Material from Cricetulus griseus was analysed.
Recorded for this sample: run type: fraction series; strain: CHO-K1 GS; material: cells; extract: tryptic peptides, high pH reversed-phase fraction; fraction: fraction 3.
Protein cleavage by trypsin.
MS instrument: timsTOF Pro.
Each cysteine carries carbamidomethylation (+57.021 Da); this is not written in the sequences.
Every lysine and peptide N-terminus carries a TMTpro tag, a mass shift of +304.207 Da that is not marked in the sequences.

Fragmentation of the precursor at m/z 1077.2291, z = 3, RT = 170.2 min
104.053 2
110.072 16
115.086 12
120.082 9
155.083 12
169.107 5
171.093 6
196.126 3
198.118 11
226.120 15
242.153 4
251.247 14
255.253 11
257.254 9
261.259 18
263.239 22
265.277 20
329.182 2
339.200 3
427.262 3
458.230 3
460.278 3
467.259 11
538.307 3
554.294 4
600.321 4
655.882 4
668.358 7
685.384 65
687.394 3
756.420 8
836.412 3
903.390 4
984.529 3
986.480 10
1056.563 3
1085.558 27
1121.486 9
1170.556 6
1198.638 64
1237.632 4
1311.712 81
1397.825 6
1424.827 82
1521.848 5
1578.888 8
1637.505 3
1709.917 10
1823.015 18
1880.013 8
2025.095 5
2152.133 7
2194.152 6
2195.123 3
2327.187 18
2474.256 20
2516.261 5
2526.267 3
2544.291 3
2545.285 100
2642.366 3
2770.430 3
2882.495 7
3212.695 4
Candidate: TGEGEHAVLLLPGMLGSGSTDFAPQLQSL
Probability: 0.99
Competing matches: none
Chemical formula: C136[13C]7H230N34[15N]2O46S
Calculated mass: 3228.6661 Da
Bond coverage: 16 of 28
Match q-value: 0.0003
Taxon: Cricetulus griseus
Termini: one end was not made by the enzyme
Residues the ladder does not order: T1-H6, S17-D21, L26-L29
Ion assignments:
ion	m/z
y4	460.278
y6 +PQ	685.384
y7 +A	756.420
b6++	458.230
b7 +A	986.480
b8 +V	1085.558
b9 +L	1198.638
b10 +L	1311.712
b11 +L	1424.827
b12 +P	1521.848
b13 +G	1578.888
b14 +M	1709.917
b15 +L	1823.015
b16 +G	1880.013
b21	2327.187
b22 +F	2474.256
b22++	1237.632
b23 +A	2545.285
b24 +P	2642.366
b25 +Q	2770.430
y3-H2O	329.182
y6-NH3	668.358
b20-H2O	2194.152
PG internal	155.083
PQ internal	226.120
PQL internal	339.200
PQLQ internal	467.259
PQLQS internal	554.294
imm(M)	104.053
imm(H)	110.072
imm(F)	120.082